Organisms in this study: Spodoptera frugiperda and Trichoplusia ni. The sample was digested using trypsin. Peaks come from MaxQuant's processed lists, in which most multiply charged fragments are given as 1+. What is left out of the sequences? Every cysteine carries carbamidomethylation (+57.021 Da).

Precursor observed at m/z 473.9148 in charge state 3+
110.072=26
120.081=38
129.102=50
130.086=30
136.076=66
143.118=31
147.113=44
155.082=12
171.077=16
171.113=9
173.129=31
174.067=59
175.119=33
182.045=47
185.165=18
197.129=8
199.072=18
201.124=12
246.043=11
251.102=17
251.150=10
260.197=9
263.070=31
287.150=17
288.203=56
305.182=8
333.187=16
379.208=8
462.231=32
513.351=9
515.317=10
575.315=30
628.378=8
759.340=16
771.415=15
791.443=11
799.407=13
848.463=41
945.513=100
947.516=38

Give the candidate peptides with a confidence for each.
DM(ox)IVPGYDRPIK 99%

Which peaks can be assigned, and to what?
129.102 → y1-H2O
130.086 → y1-NH3
136.076 → imm. Y
147.113 → y1
199.072 → b2-CH4SO
260.197 → y2
263.070 → b2
513.351 → y4
628.378 → y5
791.443 → y6
848.463 → y7
945.513 → y8